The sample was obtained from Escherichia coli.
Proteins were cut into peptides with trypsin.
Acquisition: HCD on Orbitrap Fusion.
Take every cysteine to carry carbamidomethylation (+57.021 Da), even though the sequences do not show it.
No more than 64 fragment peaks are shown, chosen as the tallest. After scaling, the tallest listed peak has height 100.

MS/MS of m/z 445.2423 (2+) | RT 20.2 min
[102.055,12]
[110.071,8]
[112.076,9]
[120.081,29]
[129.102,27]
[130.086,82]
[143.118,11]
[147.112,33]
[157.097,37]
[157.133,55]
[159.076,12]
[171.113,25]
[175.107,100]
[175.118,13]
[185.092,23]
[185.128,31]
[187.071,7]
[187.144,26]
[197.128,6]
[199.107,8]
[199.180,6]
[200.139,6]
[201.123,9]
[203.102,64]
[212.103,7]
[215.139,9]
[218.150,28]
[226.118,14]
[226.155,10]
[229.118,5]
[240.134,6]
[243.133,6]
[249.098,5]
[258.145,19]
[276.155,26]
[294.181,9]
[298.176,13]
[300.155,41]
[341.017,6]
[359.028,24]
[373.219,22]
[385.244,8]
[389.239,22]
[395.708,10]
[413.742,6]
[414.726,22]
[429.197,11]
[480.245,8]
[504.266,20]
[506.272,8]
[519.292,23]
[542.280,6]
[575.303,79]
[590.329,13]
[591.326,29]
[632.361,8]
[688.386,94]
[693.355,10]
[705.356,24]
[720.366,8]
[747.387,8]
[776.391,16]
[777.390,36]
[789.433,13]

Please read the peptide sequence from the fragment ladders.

The 2+ precursor ion, m/z 445.2423, has neutral mass 888.470 Da.

The y ions, taken from the C-terminus, build up from water plus a proton (19.018):
y1 147.112: +128.094 = K
y2 294.181: +147.069 = F
y4 519.292: +225.111 = possibly P + Q (order not shown)
y5 590.329: +71.037 = A
y6 705.356: +115.027 = D
y7 776.391: +71.035 = A
Interval from the last y ion to the full peptide (MH+): 113.09 = L/I

From a start of one proton (1.007), the b ions read from the N-terminal end:
b2 185.128: +184.121 = possibly A + L/I (order not shown)
b3 300.155: +115.027 = D

Together the steps give LADA<225.111>FK, with each open stretch written as its mass. Leu and Ile weigh the same, so both are written L.

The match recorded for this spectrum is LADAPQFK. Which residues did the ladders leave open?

Gap 225.111 -> PQ (225.111)
Total: 888.471 Da calculated, 888.470 Da from the precursor.

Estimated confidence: 99%
Marked peaks:
* 147.112 = y1
* 294.181 = y2
* 519.292 = y4
* 590.329 = y5
* 705.356 = y6
* 776.391 = y7
* 185.128 = b2
* 300.155 = b3
* 129.102 = y1-H2O
* 130.086 = y1-NH3
* 157.133 = a2
* 120.081 = imm. F